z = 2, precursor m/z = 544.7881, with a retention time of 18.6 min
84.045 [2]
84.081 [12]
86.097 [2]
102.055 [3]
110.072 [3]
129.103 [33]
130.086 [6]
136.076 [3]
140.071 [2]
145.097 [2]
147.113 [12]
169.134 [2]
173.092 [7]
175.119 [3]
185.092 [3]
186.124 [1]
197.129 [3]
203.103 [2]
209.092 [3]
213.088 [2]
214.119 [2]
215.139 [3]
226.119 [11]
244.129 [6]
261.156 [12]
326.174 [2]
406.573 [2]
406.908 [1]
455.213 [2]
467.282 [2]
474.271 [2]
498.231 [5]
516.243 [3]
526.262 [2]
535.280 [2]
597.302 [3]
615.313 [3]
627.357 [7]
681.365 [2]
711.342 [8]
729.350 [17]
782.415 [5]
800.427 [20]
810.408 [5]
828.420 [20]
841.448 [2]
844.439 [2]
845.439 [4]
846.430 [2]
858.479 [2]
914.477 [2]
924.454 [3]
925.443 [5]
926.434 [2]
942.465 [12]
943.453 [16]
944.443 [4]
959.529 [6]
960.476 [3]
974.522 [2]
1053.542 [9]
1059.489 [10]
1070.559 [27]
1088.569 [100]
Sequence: ETERVNVNK
P(correct): 99%
Elemental formula: C44H77N15O17
Mass error: -0.5 ppm
Intensity explained: 66%
Observed mass: 1087.562 Da
Peak identities:
  147.113 y1 +K
  261.156 y2 +N
  474.271 y4 +NV
  858.479 y7 +ERV
  959.529 y8 +T
  516.243 b4
  615.313 b5 +V
  729.350 b6 +N
  828.420 b7 +V
  942.465 b8 +N
  129.103 y1-H2O
  130.086 y1-NH3
  244.129 y2-NH3
  841.448 y7-NH3
  213.088 b2-H2O
  498.231 b4-H2O
  597.302 b5-H2O
  711.342 b6-H2O
  810.408 b7-H2O
  924.454 b8-H2O
  925.443 b8-NH3
  102.055 a1
  203.103 a2
  800.427 a7
  914.477 a8
  1088.569 precursor
  84.045 imm. E-H2O
  84.081 imm. K-NH3

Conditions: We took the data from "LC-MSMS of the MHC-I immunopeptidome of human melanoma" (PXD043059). The sample material stems from Homo sapiens. Digestion enzyme: none used. Instrument: orbitrap.